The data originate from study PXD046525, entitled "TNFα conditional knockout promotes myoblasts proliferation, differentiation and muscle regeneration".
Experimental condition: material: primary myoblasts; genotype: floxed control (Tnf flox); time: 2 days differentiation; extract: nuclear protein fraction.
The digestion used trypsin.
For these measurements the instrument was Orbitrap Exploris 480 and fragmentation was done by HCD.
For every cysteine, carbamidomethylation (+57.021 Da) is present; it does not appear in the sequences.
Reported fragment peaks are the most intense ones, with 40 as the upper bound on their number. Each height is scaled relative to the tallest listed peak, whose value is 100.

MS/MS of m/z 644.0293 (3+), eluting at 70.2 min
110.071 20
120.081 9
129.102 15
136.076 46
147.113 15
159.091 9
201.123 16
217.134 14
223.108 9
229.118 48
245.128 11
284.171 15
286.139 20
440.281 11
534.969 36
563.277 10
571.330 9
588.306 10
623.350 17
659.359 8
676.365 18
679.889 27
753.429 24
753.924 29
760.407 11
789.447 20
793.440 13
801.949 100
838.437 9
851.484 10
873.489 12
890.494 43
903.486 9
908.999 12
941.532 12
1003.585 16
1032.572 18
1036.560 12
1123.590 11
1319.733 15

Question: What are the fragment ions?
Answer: 801.95 is y14^2 | 229.12 is b2 | 534.97 is y14^3 | 753.92 is y13^2 13C | 679.89 is y12^2 | 753.43 is y13^2 | 110.07 is immonium H | 1032.57 is y9 | 623.35 is y11^2 | 201.12 is a2 | 147.11 is y1 | 284.17 is y2 | 129.10 is y1-H2O | 217.13 is internal PF-CO | 793.44 is y14-NH3^2 | 909.00 is y16^2 | 245.13 is internal PF | 851.48 is y15^2 | 120.08 is immonium F | 159.09 is immonium W

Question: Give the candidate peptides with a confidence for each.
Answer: IDVPFIGRPPPAVTWHK [99%]